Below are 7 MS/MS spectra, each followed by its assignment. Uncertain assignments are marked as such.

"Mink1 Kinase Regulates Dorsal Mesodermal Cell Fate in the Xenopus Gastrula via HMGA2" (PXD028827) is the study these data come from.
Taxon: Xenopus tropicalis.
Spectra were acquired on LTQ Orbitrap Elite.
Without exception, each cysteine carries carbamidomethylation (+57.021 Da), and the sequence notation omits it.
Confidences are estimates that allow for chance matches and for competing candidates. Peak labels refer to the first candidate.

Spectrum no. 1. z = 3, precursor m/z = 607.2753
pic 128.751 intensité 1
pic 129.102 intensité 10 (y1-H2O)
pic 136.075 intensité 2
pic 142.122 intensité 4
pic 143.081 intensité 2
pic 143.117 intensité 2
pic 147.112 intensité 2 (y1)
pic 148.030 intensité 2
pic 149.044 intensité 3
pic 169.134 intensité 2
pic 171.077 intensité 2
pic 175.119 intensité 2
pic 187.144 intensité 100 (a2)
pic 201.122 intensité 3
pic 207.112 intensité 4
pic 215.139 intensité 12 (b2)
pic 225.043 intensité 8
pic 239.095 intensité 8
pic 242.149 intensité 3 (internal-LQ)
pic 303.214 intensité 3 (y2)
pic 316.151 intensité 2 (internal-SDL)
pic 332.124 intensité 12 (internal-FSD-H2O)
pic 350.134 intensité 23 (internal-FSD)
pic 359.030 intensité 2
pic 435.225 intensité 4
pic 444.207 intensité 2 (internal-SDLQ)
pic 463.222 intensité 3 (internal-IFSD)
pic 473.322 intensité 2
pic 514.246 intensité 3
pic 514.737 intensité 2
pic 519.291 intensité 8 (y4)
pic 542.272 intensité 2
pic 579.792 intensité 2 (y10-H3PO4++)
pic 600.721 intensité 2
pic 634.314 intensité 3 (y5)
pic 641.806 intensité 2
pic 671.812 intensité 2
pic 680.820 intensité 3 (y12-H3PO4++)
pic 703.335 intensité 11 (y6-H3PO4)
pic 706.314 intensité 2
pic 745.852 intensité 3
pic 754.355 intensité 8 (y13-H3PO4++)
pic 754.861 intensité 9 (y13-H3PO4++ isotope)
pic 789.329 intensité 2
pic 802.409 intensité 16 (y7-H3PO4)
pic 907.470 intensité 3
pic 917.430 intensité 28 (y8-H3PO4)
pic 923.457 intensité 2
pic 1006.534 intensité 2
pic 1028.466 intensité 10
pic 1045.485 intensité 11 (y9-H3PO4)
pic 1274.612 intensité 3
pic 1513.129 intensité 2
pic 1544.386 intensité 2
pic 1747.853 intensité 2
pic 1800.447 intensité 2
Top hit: TIFSDLQDVS[Phospho]DSERK, probability 99%

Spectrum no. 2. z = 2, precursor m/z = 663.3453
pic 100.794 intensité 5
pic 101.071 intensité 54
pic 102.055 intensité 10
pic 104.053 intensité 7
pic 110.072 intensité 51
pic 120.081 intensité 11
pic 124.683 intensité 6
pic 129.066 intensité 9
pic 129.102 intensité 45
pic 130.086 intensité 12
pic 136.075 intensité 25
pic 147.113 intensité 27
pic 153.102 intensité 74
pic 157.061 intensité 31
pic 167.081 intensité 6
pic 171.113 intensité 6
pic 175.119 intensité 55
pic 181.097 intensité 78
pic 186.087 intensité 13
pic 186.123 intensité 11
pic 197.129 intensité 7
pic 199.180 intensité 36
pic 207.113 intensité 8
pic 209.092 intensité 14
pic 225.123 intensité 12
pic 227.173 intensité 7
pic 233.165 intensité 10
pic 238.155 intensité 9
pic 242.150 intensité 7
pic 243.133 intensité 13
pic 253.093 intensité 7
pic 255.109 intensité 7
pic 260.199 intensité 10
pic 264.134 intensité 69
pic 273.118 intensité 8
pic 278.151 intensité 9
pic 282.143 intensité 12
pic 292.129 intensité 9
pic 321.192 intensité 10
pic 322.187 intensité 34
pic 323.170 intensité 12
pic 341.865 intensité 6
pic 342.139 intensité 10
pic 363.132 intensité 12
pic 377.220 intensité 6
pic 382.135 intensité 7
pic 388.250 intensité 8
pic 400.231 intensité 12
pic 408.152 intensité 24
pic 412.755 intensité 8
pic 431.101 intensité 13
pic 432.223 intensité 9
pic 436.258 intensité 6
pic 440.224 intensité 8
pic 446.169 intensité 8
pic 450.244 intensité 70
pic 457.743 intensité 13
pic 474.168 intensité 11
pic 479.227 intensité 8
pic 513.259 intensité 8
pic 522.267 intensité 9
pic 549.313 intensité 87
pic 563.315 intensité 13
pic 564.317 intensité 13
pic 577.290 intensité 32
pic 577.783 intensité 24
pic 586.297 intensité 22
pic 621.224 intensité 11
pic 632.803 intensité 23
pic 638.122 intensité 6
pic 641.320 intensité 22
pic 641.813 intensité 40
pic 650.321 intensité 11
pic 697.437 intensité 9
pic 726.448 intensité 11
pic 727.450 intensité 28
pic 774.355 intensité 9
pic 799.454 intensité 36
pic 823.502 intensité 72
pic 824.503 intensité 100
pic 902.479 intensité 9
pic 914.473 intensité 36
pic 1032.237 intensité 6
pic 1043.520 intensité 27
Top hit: unassigned

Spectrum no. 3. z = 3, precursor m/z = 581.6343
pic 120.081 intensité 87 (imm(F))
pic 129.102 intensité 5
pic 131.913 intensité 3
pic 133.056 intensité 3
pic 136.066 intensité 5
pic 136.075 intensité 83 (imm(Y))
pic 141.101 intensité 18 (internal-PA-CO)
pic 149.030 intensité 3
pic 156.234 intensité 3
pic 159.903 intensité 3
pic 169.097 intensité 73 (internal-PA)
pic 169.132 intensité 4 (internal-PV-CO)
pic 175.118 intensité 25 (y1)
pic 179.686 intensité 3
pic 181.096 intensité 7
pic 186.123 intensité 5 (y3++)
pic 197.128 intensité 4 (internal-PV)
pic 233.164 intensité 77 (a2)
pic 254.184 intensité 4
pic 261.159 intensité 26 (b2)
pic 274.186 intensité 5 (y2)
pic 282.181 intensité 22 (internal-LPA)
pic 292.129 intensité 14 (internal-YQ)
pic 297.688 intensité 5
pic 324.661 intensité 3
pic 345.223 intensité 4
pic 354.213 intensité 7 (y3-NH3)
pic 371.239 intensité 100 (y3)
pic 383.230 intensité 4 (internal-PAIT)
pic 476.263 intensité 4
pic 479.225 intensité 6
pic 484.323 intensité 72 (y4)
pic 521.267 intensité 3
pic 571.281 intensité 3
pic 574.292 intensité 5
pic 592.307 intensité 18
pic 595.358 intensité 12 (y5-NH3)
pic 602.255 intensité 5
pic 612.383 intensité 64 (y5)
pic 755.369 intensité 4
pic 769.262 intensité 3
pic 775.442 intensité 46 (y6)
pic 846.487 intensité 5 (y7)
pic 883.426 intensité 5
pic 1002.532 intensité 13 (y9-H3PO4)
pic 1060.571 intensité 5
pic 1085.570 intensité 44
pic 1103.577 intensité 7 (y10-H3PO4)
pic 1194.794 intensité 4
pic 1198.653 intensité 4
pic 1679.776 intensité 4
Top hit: FLPAITS[Phospho]SAYQLPVR, probability 55%; FLPAITSS[Phospho]AYQLPVR, probability 35%; FLPAIT[Phospho]SSAYQLPVR, probability 10%
The site of the modification is ambiguous.

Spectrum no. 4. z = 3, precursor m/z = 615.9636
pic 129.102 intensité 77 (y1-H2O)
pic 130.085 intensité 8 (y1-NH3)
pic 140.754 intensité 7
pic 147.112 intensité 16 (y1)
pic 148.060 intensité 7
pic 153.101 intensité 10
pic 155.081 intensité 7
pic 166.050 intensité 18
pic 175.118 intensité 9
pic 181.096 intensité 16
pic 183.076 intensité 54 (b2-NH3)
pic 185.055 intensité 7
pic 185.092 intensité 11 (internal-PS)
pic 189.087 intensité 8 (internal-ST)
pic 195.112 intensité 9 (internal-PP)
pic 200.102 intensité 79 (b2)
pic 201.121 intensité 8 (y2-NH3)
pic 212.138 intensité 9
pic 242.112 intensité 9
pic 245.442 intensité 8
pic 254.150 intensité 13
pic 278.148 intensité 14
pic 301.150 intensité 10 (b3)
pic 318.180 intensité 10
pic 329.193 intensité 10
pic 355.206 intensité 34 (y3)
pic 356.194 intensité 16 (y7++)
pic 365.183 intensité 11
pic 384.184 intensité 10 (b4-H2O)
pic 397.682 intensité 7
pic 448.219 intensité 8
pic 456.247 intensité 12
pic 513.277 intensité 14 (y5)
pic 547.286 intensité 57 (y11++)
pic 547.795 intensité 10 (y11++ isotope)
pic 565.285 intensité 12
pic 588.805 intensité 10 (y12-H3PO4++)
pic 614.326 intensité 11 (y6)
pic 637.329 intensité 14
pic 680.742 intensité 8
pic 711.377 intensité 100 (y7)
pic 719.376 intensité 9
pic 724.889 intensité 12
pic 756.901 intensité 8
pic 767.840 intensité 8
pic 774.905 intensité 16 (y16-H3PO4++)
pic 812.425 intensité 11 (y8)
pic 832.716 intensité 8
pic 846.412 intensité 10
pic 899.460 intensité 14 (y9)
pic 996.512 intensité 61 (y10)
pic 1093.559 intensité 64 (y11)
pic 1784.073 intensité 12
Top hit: AQTTGLT[Phospho]PPSTPTSAHAK, probability 90%; AQTT[Phospho]GLTPPSTPTSAHAK, probability 5%
The site of the modification is ambiguous.

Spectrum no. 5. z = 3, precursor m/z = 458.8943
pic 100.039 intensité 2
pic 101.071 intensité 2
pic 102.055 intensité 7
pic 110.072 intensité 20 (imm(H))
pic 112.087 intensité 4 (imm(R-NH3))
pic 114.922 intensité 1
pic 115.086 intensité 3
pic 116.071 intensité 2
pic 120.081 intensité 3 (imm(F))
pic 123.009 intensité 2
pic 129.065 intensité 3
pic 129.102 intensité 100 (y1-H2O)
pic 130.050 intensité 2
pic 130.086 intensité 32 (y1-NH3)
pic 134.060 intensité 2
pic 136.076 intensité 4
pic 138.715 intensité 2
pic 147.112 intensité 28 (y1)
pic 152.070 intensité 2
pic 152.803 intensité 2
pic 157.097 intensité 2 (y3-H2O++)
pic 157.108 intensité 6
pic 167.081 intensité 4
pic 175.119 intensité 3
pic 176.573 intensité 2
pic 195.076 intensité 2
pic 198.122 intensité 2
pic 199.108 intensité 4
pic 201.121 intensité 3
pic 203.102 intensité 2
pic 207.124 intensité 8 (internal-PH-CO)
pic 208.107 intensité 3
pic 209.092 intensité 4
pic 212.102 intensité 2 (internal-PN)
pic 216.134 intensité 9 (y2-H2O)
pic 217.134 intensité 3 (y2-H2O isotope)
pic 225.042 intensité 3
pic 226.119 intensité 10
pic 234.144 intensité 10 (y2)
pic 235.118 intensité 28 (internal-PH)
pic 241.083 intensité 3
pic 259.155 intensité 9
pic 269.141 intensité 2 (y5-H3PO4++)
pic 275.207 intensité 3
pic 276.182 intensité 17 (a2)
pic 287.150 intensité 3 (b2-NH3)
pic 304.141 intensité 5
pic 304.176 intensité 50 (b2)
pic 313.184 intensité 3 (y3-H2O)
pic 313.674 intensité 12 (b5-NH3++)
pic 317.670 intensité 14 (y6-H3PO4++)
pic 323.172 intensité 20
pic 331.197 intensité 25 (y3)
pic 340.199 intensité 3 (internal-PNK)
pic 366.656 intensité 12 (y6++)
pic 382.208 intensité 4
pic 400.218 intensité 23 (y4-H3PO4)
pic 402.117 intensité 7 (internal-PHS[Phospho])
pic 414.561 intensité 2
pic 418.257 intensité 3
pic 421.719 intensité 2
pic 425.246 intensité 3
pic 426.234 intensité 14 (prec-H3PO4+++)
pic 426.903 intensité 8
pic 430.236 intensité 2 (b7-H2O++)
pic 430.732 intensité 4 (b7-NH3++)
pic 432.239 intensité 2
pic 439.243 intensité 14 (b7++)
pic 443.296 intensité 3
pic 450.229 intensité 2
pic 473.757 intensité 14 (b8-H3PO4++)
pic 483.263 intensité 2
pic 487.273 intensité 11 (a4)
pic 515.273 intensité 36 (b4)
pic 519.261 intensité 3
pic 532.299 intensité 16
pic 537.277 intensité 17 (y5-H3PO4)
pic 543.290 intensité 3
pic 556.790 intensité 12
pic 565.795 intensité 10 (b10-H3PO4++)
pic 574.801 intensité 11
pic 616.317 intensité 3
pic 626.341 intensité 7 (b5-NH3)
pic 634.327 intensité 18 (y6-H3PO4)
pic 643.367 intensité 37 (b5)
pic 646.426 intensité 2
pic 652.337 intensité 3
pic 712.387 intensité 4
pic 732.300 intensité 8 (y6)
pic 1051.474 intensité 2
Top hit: RFPNKPHS[Phospho]PSK, probability 99%

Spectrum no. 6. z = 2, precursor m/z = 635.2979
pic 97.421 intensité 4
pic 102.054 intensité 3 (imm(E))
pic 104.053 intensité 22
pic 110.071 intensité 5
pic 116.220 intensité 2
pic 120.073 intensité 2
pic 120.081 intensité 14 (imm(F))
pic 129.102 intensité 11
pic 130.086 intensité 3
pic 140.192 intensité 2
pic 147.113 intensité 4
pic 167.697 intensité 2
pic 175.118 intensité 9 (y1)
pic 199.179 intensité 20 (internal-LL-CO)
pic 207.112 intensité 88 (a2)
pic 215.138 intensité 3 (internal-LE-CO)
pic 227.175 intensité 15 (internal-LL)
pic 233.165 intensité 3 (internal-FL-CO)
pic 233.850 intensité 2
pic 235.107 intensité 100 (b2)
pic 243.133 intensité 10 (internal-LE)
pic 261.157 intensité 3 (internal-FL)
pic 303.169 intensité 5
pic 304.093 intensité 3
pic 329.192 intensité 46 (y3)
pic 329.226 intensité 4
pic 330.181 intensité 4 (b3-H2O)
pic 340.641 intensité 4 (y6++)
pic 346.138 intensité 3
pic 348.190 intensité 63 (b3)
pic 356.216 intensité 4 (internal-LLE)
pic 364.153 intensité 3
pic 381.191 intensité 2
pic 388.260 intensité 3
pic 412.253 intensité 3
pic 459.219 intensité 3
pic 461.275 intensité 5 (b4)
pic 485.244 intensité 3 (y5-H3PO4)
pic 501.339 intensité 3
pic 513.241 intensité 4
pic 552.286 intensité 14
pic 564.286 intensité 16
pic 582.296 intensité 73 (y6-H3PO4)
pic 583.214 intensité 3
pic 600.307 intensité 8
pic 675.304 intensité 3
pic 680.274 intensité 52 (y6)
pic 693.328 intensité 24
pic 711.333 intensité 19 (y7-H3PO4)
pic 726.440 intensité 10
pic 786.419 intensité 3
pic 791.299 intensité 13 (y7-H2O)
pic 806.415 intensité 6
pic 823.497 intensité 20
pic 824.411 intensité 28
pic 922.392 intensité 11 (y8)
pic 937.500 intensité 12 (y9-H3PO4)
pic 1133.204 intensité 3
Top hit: SFLLEPSS[Phospho]PGR, probability 75%; SFLLEPS[Phospho]SPGR, probability 20%
The site of the modification is ambiguous.

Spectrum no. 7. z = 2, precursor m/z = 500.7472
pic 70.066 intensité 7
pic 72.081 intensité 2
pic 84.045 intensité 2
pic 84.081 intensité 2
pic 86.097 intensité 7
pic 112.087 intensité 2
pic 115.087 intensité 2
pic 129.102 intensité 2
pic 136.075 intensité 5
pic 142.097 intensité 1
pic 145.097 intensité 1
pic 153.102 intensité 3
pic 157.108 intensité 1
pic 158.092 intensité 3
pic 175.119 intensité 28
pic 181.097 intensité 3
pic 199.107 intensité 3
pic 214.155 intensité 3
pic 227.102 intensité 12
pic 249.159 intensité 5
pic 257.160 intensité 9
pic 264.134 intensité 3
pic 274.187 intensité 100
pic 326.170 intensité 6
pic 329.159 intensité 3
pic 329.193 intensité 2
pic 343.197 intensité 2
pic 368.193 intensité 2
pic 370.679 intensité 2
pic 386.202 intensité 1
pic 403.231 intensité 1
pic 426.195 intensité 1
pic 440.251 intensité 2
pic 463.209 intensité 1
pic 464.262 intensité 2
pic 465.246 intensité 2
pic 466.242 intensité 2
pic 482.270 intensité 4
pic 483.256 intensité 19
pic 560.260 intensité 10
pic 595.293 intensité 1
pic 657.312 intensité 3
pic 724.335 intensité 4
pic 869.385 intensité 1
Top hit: unidentified